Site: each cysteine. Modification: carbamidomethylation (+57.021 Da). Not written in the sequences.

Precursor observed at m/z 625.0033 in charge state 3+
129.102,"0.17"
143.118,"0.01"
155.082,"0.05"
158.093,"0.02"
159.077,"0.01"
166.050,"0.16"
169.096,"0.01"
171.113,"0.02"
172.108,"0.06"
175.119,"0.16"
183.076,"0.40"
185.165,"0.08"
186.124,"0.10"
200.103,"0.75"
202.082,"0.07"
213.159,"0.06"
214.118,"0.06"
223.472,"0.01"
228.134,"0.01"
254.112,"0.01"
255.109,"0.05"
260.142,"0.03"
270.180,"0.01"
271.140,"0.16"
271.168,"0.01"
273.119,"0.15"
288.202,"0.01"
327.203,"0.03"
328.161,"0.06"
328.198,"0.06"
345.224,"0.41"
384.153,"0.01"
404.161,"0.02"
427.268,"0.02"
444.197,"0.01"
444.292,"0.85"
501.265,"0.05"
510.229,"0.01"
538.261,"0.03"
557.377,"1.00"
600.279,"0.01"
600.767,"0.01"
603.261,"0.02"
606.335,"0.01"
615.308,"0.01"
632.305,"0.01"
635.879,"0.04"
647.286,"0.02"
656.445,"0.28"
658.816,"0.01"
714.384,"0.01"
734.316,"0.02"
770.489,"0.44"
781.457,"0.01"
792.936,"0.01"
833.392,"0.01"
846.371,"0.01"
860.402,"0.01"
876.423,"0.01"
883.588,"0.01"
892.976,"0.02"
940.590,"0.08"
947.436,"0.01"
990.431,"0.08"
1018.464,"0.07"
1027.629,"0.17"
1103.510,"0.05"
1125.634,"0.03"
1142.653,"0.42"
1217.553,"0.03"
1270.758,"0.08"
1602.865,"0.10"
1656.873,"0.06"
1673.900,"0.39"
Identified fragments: 175.119 = y1, 288.202 = y2, 345.224 = y3, 444.292 = y4, 557.377 = y5, 656.445 = y6, 770.489 = y7, 940.590 = y9, 1027.629 = y10, 1142.653 = y11, 1270.758 = y12, 635.879 = y12++, 1602.865 = y15, 1673.900 = y16, 200.103 = b2, 271.140 = b3, 603.261 = b6, 846.371 = b8, 990.431 = b10, 1103.510 = b11, 1217.553 = b12, 658.816 = b13++, 158.093 = y1-NH3, 328.198 = y3-NH3, 427.268 = y4-NH3, 1125.634 = y11-NH3, 792.936 = y15-H2O++, 1656.873 = y16-NH3, 892.976 = y17-NH3++, 183.076 = b2-NH3, 254.112 = b3-NH3, 600.279 = b12-H2O++, 600.767 = b12-NH3++, 172.108 = a2, 143.118 = internal-GL-CO, 159.077 = internal-AS, 171.113 = internal-GL, 185.165 = internal-VI-CO, 186.124 = internal-NV-CO, 202.082 = internal-SN, 213.159 = internal-VI, 214.118 = internal-NV, 228.134 = internal-LN, 255.109 = internal-ASN-H2O, 260.142 = internal-MK, 270.180 = internal-IVG, 273.119 = internal-ASN, 327.203 = internal-LNV, 404.161 = internal-ASNM
Rank 1: AQASNMKDSGLNVIVGLR
How sure: very strong
Modifications: none
Elemental formula: C78H137N25O26S
Explained intensity: 89%
Bonds covered: 14 of 17
Protein's organism: Nitrososphaera viennensis
Measured neutral mass: 1871.988 Da
Stretches of unproven order: A1-Q2, S4-M6

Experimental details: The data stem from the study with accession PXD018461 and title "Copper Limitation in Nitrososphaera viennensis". Taxon: Nitrososphaera viennensis EN76. Sample conditions: strain: EN76; material: cells; treatment: copper limitation (TETA chelator); time: 13 days; extract: TRIzol protein extract. Proteins were digested with trypsin. The mass spectrometer used for acquisition was Q Exactive Plus. Where isotope peaks gave a fragment's charge, it was converted to its singly charged m/z.